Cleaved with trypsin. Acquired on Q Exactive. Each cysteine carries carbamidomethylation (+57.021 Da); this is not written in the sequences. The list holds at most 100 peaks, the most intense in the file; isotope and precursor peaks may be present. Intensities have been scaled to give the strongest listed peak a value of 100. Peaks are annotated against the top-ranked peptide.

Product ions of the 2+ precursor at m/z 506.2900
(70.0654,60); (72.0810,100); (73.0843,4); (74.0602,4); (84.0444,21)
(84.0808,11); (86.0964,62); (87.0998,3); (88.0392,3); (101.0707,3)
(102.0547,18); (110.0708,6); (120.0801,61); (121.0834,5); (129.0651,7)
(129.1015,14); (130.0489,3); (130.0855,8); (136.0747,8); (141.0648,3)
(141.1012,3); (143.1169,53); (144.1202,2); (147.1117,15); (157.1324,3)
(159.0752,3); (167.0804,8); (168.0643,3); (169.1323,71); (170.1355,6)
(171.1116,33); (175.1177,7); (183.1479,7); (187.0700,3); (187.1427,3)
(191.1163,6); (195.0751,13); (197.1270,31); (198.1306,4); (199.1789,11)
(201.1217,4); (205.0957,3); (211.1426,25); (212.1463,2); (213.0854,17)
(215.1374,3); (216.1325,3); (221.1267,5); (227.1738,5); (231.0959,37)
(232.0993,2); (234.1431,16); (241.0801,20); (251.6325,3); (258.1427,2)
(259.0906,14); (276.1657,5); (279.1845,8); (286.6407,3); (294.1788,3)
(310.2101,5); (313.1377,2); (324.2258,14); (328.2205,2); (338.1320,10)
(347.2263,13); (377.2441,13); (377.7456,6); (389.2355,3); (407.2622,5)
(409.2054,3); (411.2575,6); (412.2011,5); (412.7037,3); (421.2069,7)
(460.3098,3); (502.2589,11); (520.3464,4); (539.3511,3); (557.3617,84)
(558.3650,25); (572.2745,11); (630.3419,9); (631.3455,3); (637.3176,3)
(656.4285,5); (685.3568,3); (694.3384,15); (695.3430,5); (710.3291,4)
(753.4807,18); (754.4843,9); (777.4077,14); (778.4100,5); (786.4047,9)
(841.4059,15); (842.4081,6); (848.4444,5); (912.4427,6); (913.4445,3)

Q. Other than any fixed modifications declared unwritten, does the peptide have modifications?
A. No modifications to list.

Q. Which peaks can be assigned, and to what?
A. 147.11 (y1 +K), 234.14 (y2 +S), 347.23 (y3 +I), 460.31 (y4 +L), 557.36 (y5 +P), 279.18 (y5(2+)), 656.43 (y6 +V), 753.48 (y7 +P), 377.24 (y7(2+)), 259.09 (b2 +EE), 129.10 (y1-18), 130.09 (y1-17), 216.13 (y2-18), 539.35 (y5-18), 241.08 (b2-18), 338.13 (b3-18), 102.05 (a1), 231.10 (a2), 169.13 (int. PV-28), 183.15 (int. PL-28), 197.13 (int. PV), 199.18 (int. LI-28), 201.12 (int. IS), 211.14 (int. PL), 227.17 (int. LI), 294.18 (int. PVP), 310.21 (int. VPL), 324.23 (int. PLI), 407.26 (int. PVPL), 411.26 (int. PLIS), 520.35 (int. PVPLI), 70.07 (P immonium), 72.08 (V immonium), 84.04 (E-18 immonium), 84.08 (K-17 immonium), 86.10 (L/I immonium), 73.08 (V immonium isotope), 87.10 (L/I immonium isotope), 170.14 (int. PV-28 isotope), 198.13 (int. PV isotope), 212.15 (int. PL isotope), 232.10 (a2 isotope), 377.75 (y7(2+) isotope), 558.37 (y5 isotope), 754.48 (y7 isotope)

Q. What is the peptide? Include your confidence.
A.
1. EEPVPLISK (confidence 0.99)
Probably mixed in: VAFGTM[Oxidation]LEK [z=2] - 171.11 (b2), 389.24 (y3), 637.32 (y5), 694.34 (y6), 841.41 (y7), 912.44 (y8)